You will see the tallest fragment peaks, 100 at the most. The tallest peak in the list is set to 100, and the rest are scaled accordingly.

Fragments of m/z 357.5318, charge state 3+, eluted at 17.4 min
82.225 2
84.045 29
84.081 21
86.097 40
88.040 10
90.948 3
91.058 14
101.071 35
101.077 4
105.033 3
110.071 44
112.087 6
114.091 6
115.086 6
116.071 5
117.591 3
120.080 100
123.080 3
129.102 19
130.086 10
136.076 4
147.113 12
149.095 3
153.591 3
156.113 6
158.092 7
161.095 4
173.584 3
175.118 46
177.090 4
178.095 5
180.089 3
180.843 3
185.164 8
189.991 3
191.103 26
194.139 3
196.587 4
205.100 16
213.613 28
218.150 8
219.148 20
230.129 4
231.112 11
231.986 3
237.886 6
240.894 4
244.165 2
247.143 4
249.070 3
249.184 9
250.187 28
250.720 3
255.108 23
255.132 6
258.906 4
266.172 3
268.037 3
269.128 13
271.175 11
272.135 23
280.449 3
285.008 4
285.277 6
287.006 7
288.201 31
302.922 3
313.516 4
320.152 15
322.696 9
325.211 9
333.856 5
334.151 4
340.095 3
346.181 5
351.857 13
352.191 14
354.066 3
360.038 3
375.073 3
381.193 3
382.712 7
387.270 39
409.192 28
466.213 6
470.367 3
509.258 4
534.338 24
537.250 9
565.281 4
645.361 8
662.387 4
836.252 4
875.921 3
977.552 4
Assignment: DRHQFVIR (99%)
Modifications: none
Chemical formula: C47H75N17O12
Calculated monoisotopic mass: 1069.5781 Da
Intensity explained: 58%
Protein: DUF6754 domain-containing protein (NITMOv2_3300, A0A0K2GFG0)
Organism: Nitrospira moscoviensis
Order taken from the database: D1-R2
Marked peaks: 84.045 -> imm Q-NH3, 86.097 -> imm L/I, 88.040 -> a1, 101.071 -> imm Q, 110.071 -> imm H, 112.087 -> imm R-NH3, 120.080 -> imm F, 158.092 -> y1-NH3, 175.118 -> y1, 194.139 -> y3^2, 196.587 -> b3-NH3^2, 205.100 -> b3^2, 219.148 -> int FV-CO, 247.143 -> int FV, 255.108 -> b2-NH3, 269.128 -> b4^2, 271.175 -> y2-NH3, 272.135 -> b2, 288.201 -> y2, 334.151 -> b5-NH3^2, 351.857 -> precursor-NH3^3, 352.191 -> precursor-NH3^3 13C, 387.270 -> y3, 409.192 -> b3, 509.258 -> a4, 534.338 -> y4, 537.250 -> b4

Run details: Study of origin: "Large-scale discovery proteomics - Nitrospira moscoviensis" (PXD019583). The sample is from Nitrospira moscoviensis. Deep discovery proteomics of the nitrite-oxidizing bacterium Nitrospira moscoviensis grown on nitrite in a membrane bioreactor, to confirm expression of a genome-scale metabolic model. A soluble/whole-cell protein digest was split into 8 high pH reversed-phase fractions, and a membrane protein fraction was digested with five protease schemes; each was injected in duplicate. The peptides come from proteins digested with trypsin. Measured on Q Exactive.